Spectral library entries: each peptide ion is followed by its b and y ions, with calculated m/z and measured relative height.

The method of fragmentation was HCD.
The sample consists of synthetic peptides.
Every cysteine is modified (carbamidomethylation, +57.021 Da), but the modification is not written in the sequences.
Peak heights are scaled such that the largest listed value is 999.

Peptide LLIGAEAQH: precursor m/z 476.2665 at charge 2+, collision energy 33
156.077 430 y1
227.175 689 b2
284.135 140 y2
355.172 210 y3
363.182 60 y7^2+
484.215 100 y4
555.252 170 y5
612.274 999 y6
725.358 629 y7
838.442 90 y8

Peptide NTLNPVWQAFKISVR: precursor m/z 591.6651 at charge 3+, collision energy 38
175.119 260 y1
216.098 519 b2
237.655 20 y4^2+
274.187 30 y2
329.182 120 b3
361.219 310 y3
410.756 20 y7^2+
474.303 310 y4
474.785 90 y8^2+
567.825 350 y9^2+
602.398 270 y5
617.359 90 y10^2+
665.885 370 y11^2+
722.907 30 y12^2+
749.467 430 y6
820.504 879 y7
948.562 799 y8
1134.642 999 y9
1233.710 140 y10
1330.763 90 y11

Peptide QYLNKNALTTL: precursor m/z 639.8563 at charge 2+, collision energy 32
132.102 230 y1
233.150 999 y2
292.129 240 b2
334.197 130 y3
405.213 120 b3
416.719 30 b7^2+
473.261 40 b8^2+
519.256 70 b4
574.309 50 b10^2+
632.361 10 y6
647.351 30 b5
760.456 70 y7
761.394 20 b6
832.431 140 b7
874.499 160 y8
945.515 120 b8
987.583 210 y9
1150.647 30 y10

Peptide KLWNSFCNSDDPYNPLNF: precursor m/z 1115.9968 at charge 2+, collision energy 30
166.086 30 y1
242.186 30 b2
280.129 410 y2
393.213 50 y3
428.266 70 b3
490.266 999 y4
542.309 30 b4
569.261 10 b9^2+
604.309 120 y5
629.341 40 b5
684.288 40 b11^2+
732.814 60 b12^2+
776.409 100 b6
814.346 60 b13^2+
864.425 120 y7
871.367 100 b14^2+
919.894 90 b15^2+
936.440 80 b7
976.436 20 b16^2+
1033.457 30 b17^2+
1050.483 70 b8
1137.515 40 b9
1252.542 90 b10
1367.568 300 b11

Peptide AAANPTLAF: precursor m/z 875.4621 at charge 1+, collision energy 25
143.081 20 b2
214.119 30 b3
328.162 160 b4
350.207 30 y3
425.214 50 b5
526.262 230 b6
548.308 999 y5
639.346 899 b7
662.351 110 y6
710.383 669 b8
733.388 20 y7

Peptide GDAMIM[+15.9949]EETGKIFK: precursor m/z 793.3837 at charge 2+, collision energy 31
147.113 216 y1
244.093 999 b3
294.181 405 y2
375.133 567 b4
407.265 135 y3
488.217 135 b5
535.360 27 y4
549.779 162 y9^2+
592.382 108 y5
606.321 189 y10^2+
671.841 108 y11^2+
693.429 243 y6
707.359 108 y12^2+
822.472 243 y7
951.515 486 y8
1098.550 729 y9
1211.634 351 y10
1342.675 54 y11
1439.655 54 b13